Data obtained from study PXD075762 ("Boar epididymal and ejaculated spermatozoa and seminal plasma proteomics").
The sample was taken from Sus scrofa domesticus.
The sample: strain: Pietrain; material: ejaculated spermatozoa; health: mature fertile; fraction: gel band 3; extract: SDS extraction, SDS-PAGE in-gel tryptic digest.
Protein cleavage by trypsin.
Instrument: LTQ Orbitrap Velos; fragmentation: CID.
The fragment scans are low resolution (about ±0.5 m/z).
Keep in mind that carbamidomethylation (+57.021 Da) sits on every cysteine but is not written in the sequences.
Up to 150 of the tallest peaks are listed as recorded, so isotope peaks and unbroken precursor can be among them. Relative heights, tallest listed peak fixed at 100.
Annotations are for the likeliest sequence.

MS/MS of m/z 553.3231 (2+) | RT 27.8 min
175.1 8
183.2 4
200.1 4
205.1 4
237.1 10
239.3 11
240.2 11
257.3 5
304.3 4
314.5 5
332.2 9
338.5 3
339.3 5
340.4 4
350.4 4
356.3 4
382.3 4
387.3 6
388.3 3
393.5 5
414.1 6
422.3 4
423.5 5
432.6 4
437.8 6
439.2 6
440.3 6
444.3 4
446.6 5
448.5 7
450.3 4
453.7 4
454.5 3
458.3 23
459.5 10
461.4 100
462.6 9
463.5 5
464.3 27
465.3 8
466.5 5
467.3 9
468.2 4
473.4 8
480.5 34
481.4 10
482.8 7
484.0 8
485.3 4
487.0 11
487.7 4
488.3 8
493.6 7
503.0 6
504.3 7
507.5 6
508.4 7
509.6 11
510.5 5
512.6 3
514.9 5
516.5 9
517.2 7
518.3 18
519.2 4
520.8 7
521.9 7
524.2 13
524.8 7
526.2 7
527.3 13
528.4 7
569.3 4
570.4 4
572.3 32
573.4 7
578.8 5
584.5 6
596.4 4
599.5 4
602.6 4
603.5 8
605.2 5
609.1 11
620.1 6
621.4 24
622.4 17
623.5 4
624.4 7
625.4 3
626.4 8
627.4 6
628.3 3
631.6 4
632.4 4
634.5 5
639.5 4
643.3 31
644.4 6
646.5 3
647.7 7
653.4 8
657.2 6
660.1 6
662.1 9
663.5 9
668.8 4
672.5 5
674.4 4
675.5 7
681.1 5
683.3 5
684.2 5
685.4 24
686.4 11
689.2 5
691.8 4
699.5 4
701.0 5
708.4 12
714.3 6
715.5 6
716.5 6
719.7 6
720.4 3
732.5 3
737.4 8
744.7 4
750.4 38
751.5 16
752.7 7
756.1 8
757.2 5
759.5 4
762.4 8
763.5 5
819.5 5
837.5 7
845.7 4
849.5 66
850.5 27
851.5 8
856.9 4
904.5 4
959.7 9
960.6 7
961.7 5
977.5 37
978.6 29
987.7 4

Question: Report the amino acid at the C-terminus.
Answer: R (arginine).

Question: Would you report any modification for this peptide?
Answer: No modification to report.

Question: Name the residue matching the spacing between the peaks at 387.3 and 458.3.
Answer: The residue matching the gap of 71.0 is alanine (A), residue mass 71.0.

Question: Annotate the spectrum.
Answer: y7 at 849.5 | y6 at 750.4 | y8 at 977.5 | y8-H2O++ at 480.5 | y8 13C at 978.6 | y7 13C at 850.5 | y5 at 621.4 | y4 at 458.3 | y6 13C at 751.5 | b2-NH3 at 240.2 | b4-H2O at 467.3 | y1 at 175.1 | y3 at 387.3 | b3 at 356.3 | b4 at 485.3

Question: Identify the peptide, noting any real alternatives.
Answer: KQVEYAVLR [very strong, 99%]

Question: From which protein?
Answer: Radial spoke head 10 homolog B (A0A8D0X579), residues 413 to 421 (other genes whose proteins hold it: 10).

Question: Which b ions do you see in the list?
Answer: b3 and b4.